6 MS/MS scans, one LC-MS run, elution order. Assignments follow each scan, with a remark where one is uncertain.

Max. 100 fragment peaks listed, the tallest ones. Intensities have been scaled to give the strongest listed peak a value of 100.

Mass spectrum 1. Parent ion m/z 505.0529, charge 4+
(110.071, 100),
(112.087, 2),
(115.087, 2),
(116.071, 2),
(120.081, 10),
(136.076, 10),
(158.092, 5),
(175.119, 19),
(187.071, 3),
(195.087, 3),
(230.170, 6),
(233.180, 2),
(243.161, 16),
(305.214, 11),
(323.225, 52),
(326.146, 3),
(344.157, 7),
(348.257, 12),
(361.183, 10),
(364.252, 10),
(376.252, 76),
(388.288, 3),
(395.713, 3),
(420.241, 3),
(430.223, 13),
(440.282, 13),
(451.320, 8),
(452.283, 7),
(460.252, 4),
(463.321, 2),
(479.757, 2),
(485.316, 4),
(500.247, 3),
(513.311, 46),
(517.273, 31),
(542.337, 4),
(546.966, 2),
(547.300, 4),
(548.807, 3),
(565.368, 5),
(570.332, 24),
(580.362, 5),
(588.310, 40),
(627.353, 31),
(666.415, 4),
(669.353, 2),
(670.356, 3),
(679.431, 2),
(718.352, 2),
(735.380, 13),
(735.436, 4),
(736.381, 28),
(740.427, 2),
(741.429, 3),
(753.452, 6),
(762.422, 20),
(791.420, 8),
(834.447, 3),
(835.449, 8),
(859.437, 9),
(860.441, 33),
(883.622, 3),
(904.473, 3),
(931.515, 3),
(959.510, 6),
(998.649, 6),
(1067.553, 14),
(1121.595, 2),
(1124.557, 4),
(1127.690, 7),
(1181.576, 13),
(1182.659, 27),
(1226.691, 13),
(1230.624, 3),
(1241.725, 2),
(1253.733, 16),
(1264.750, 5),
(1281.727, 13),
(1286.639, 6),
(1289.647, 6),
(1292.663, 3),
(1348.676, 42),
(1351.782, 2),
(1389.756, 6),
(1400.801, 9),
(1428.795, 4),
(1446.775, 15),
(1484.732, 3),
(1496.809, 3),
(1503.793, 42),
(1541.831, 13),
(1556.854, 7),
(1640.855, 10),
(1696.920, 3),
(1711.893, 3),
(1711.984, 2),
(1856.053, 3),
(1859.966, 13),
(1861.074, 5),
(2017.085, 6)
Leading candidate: [TMTpro]-FLTSHEDK[TMTpro]K[TMTpro]
Confidence in the match: probable
Close rivals: nothing close
Modified residues: a TMTpro tag on the N-terminus, a TMTpro tag on K8 and a TMTpro tag on K9; Matched intensity: 16%; Backbone bonds with an ion: 8 of 8; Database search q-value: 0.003; Species: Rattus norvegicus
Peak identities: 110.07 (imm H); 305.21 (tag ion); 120.08 (imm F); 451.32 (y1); 1127.69 (y4); 452.28 (b1); 998.65 (y3); 753.45 (b4); 565.37 (b2); 1264.75 (y5); 666.42 (b3); 735.44 (b4-H2O); 883.62 (y2); 1351.78 (y6)

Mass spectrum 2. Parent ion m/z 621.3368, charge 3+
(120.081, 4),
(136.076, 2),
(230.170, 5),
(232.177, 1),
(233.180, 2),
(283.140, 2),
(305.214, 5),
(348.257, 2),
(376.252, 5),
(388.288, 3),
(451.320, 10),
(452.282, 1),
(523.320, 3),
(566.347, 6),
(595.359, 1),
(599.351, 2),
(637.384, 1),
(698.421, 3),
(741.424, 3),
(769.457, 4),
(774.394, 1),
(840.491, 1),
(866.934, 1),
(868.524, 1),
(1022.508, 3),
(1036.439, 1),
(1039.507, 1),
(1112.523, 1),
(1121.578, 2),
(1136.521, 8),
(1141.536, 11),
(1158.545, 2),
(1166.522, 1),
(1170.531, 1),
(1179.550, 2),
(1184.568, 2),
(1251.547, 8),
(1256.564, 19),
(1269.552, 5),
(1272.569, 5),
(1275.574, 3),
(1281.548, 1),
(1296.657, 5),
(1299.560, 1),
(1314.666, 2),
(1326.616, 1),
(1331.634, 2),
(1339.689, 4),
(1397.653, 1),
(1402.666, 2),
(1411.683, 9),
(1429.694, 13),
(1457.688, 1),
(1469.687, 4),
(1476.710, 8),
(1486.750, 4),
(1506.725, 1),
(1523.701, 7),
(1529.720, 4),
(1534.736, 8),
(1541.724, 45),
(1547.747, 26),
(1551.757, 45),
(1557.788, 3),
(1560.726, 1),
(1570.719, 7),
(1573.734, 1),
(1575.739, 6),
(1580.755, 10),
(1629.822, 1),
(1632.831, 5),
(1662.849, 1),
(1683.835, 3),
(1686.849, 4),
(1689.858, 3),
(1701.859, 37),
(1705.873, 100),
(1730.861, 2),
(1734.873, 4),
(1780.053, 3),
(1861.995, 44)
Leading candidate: [TMTpro]-AFAFVTFADDK[TMTpro] + a sodium ion in place of a proton (+21.982 Da) (site open)
Confidence in the match: uncertain
Close rivals: nothing close
Peak identities: 1862.00 (precursor); 451.32 (y1); 1411.68 (b10); 566.35 (y2); 1296.66 (b9); 305.21 (tag ion); 376.25 (b1); 1486.75 (y10); 120.08 (imm F); 1339.69 (y9); 1022.51 (y6); 741.42 (b4); 523.32 (b2); 1121.58 (y7); 348.26 (a1); 840.49 (b5); 774.39 (y4)

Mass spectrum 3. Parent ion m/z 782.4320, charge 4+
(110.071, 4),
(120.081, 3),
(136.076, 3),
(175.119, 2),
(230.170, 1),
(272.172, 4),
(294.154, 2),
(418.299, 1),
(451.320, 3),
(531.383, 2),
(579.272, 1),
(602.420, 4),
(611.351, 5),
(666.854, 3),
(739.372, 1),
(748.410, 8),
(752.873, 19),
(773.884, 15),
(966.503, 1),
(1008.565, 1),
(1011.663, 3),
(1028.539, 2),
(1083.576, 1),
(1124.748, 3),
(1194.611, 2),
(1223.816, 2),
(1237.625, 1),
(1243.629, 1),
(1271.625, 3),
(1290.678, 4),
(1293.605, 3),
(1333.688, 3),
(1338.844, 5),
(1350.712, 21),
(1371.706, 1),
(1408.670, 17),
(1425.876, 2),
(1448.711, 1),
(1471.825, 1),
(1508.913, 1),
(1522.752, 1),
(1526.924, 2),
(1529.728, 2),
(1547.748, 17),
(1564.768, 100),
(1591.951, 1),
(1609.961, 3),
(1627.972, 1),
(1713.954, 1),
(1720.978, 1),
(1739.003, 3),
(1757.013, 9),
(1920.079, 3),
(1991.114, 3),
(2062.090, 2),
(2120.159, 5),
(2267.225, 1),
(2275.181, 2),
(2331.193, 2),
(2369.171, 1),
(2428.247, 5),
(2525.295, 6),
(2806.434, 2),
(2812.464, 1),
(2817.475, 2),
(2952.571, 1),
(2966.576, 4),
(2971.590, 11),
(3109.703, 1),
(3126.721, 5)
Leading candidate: [TMTpro]-RPLVLQLVNSTTEYAEFLHC[Carbamidomethyl]K[TMTpro]
Confidence in the match: probable
Close rivals: nothing close
Modified residues: a TMTpro tag on the N-terminus, carbamidomethylation on C20 and a TMTpro tag on K21; Matched intensity: 14%; Backbone bonds with an ion: 8 of 20
Peak identities: 748.41 (y3); 3126.72 (precursor); 611.35 (y2); 110.07 (imm H); 451.32 (y1); 120.08 (imm F); 1609.96 (b12-NH3); 1011.66 (b6); 1739.00 (b13-NH3); 136.08 (imm Y); 1124.75 (b7); 1223.82 (b8); 1508.91 (b11-NH3); 1008.57 (y5); 1371.71 (y8)

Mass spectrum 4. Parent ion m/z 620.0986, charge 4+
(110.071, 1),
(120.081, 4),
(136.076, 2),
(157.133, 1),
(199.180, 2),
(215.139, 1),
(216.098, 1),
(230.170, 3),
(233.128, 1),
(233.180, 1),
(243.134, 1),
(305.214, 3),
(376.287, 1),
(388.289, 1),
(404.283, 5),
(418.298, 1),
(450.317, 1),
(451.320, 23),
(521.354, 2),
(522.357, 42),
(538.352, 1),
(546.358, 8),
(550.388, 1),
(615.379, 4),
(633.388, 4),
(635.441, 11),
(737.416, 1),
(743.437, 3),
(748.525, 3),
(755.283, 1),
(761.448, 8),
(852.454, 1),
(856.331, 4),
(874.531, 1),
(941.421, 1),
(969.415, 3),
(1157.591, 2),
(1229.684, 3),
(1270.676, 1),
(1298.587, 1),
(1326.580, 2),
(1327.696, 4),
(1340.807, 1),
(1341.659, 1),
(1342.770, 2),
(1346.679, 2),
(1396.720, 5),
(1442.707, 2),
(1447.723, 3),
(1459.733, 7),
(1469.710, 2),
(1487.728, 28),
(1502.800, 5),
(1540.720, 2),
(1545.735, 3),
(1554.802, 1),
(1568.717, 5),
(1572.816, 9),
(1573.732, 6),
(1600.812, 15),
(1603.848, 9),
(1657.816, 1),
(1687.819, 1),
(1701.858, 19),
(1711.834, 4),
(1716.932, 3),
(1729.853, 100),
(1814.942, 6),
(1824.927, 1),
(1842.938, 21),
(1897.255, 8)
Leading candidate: no confident match

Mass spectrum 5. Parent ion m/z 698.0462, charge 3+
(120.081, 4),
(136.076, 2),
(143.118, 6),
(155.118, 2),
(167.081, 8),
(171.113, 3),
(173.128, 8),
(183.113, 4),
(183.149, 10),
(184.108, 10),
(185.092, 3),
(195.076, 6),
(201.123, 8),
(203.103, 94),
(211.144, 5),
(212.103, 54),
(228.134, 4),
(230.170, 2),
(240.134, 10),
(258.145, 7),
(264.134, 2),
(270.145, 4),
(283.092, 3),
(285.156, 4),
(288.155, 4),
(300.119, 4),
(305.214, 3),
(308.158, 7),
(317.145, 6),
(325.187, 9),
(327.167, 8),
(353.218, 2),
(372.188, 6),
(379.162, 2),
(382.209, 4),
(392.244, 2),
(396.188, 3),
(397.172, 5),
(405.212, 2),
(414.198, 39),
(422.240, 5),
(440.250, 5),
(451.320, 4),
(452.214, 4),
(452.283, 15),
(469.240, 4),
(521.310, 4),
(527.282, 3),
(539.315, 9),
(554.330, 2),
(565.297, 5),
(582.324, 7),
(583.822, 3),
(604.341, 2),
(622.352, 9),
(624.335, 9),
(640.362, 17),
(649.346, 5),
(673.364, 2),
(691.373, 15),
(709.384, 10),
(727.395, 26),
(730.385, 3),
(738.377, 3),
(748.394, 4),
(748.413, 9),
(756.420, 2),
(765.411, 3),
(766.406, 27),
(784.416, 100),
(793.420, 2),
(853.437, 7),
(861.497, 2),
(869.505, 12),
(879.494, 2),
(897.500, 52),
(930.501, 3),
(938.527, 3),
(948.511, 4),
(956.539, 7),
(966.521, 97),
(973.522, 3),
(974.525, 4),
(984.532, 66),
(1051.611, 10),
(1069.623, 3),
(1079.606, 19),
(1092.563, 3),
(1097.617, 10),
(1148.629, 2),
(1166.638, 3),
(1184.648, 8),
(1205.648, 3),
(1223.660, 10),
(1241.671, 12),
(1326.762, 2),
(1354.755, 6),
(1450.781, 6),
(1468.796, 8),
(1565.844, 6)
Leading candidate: [TMTpro]-FSTSGLSISGLNPLPNPS
Confidence in the match: secure
Close rivals: nothing close
Modified residues: a TMTpro tag on the N-terminus; Matched intensity: 84%; Backbone bonds with an ion: 16 of 17; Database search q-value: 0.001; Species: Rattus norvegicus
Peak identities: 784.42 (b5); 966.52 (b7-H2O); 203.10 (y2); 984.53 (b7); 212.10 (NP internal); 897.50 (b6); 414.20 (y4); 766.41 (b5-H2O); 727.40 (b4); 1079.61 (b8-H2O); 640.36 (b3); 452.28 (b1); 869.51 (a6); 1241.67 (b10); 709.38 (b4-H2O); 1097.62 (b8); 184.11 (NP-CO internal); 1223.66 (b10-H2O); 240.13 (SGL-H2O internal); 183.15 (PL-CO internal); 622.35 (b3-H2O); 325.19 (LNP internal); 539.32 (b2); 624.34 (y6); 173.13 (LS-CO internal); 1184.65 (b9); 201.12 (LS internal); 1468.80 (b12); 258.15 (SGL internal); 956.54 (a7); 372.19 (SGLN internal); 1450.78 (b12-H2O); 1354.76 (b11); 1565.84 (b13); 317.15 (y3); 143.12 (GL-CO internal); 422.24 (NPLP internal); 211.14 (PL internal); 397.17 (y4-NH3); 183.11 (LS-H2O internal); 228.13 (LN internal); 120.08 (imm F); 285.16 (GLN internal); 382.21 (GLNP internal); 300.12 (y3-NH3); 521.31 (b2-H2O); 288.16 (SIS internal); 270.15 (SIS-H2O internal); 1069.62 (a8); 396.19 (y4-H2O); 527.28 (y5); 185.09 (y2-H2O); 738.38 (y7); 171.11 (GL internal); 305.21 (tag ion); 1166.64 (b9-H2O); 879.49 (b6-H2O); 756.42 (a5); 1326.76 (a11)

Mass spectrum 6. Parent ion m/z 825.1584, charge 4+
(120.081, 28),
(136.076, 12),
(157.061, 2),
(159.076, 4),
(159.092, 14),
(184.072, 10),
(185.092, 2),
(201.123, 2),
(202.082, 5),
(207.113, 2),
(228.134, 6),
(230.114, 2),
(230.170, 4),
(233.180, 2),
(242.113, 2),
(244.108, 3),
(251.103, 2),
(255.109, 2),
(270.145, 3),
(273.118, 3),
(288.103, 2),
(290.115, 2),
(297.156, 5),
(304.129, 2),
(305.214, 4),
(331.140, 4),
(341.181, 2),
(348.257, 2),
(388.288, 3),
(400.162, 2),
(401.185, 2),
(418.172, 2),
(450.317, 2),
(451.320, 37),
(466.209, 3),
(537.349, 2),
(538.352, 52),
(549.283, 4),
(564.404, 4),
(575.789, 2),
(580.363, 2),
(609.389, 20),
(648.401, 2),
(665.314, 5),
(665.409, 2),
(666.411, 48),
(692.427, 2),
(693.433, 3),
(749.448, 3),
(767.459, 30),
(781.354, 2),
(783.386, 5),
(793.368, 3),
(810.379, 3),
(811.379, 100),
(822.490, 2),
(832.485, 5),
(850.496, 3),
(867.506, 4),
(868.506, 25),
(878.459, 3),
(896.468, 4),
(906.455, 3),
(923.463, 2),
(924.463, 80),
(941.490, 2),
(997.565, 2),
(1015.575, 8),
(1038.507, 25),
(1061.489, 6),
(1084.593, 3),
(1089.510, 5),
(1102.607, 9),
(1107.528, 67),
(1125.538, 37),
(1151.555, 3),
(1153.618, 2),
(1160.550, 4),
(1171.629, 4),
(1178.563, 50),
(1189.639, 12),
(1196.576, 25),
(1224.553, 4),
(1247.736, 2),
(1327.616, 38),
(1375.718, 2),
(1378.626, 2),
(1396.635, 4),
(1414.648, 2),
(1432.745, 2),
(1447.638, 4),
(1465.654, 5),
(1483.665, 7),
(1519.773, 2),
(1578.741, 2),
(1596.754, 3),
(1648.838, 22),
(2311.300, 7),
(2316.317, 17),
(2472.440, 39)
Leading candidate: [TMTpro]-EDDFLNSAMSSLYSGWSSFTTGASK[TMTpro] at M+1
Confidence in the match: probable
Close rivals: nothing close
Modified residues: a TMTpro tag on the N-terminus and a TMTpro tag on K25; Matched intensity: 80%; Backbone bonds with an ion: 20 of 24; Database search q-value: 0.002; Species: Rattus norvegicus
Peak identities: 811.38 (b4); 924.46 (b5); 1107.53 (b7-H2O); 538.35 (y2); 1178.56 (b8-H2O); 666.41 (y4); 1327.62 (b9); 451.32 (y1); 1125.54 (b7); 767.46 (y5); 120.08 (imm F); 1038.51 (b6); 1196.58 (b8); 868.51 (y6); 609.39 (y3); 159.09 (imm W); 136.08 (imm Y); 1189.64 (y9); 184.07 (NS-H2O internal); 1102.61 (y8); 1015.58 (y7); 1483.67 (b11-H2O); 228.13 (LN internal); 202.08 (NS internal); 783.39 (a4); 159.08 (SA internal); 549.28 (b2); 1396.64 (b10-H2O); 896.47 (a5); 1171.63 (y9-H2O); 331.14 (SGW internal); 305.21 (tag ion); 850.50 (y6-H2O); 1596.75 (b12-H2O); 749.45 (y5-H2O); 273.12 (NSA internal); 1084.59 (y8-H2O); 906.46 (b5-H2O); 244.11 (GW internal); 793.37 (b4-H2O); 255.11 (NSA-H2O internal); 251.10 (YS internal); 290.12 (SAM internal); 1414.65 (b10); 1519.77 (y12); 648.40 (y4-H2O); 230.11 (TGA internal); 997.57 (y7-H2O); 1375.72 (y10); 1432.75 (y11); 418.17 (SGWS internal); 201.12 (SL internal)

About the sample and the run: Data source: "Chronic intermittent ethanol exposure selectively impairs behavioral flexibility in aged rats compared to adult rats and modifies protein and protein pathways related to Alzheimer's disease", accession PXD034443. Organism: Rattus norvegicus. Recorded for this sample: material: hippocampus; time: young adult (8 weeks old at start); tmt mix: ethanol gavage and water gavage rats; fraction: 14. The sample was digested using trypsin. Acquisition was done on Q Exactive HF.